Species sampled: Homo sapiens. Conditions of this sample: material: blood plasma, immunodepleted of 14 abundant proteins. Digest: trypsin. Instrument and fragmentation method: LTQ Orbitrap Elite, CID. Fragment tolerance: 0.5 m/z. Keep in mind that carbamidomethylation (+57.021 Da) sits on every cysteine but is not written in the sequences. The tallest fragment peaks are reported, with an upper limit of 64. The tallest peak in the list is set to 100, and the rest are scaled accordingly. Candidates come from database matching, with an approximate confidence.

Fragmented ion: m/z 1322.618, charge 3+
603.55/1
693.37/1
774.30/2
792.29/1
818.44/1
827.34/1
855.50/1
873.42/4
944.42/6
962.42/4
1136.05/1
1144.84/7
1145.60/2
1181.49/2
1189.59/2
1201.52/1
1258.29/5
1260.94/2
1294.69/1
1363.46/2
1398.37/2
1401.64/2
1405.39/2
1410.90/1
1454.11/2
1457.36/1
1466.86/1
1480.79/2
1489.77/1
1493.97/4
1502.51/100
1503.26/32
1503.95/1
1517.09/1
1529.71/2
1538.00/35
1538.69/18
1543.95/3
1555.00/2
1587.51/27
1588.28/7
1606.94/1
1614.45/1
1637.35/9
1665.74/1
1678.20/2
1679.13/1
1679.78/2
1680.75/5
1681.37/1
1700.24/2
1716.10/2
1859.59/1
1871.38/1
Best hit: CSGTEASVVAPPPVVLLPDVETPSEEDCMFGN(+0.98)GKGYR
Match confidence: 0.40
Observed mass: 3964.832 Da
Interpreted peaks: 774.30 is b8-H2O, 873.42 is b9-H2O, 944.42 is b10-H2O, 962.42 is b10, 1454.11 is y26++, 1493.97 is y27-H2O++, 1502.51 is y27++, 1538.00 is y28++, 1587.51 is y29++, 1637.35 is y30++, 1680.75 is y31++